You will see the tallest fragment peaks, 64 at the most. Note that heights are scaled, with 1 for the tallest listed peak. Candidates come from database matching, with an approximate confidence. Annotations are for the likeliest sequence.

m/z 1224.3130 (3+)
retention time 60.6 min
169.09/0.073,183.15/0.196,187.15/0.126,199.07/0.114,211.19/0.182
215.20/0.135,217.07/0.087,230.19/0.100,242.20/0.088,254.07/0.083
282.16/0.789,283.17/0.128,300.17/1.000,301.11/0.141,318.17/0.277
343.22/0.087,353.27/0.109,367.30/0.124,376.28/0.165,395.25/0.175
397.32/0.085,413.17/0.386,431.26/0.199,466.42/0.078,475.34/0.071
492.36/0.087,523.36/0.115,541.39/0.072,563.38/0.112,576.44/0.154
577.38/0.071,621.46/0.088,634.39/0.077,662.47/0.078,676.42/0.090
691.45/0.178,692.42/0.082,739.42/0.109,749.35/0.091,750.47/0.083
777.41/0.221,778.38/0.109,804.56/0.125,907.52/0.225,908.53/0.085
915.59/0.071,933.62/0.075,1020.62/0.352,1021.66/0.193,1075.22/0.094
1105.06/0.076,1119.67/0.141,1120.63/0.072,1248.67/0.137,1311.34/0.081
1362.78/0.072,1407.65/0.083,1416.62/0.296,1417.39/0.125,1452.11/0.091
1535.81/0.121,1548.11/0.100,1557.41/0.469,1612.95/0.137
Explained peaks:
ion	m/z
y3 +TKK	376.28
y4 +V	475.34
y5 +T	576.44
y6 +D	691.45
y8 +SE	907.52
y9 +L	1020.62
y10 +V	1119.67
y11 +E	1248.67
y14 +SSL	1535.81
y25++	1311.34
y27++ +PI	1416.62
y28++ +A	1452.11
b2 +DT	217.07
b3 +T	318.17
b4 +L	431.26
b13	1362.78
b2-H2O	199.07
b3-H2O	300.17
b4-H2O	413.17
b5-H2O	541.39
y30-H2O++ or b30++	1548.11
y5 M+1	577.38
y6 M+1	692.42
y8 M+1	908.53
y9 M+1	1021.66
y10 M+1	1120.63
Peptide call: DTTLQPLAPIALKESPSSQSASSLEVLSEDTVTKK, probability 90%
Formula: C158H268N40O59; Precursor error: -0.8 ppm; Cleavages seen: 16 of 34; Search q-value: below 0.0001; From protein: Nascent polypeptide-associated complex subunit alpha, muscle-specific form (Naca, P70670); Position in protein: 505-539; Observed mass: 3669.917 Da

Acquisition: The sample material stems from Mus musculus. Digestion enzyme: trypsin. Expect fragment mass errors of up to 0.5 m/z.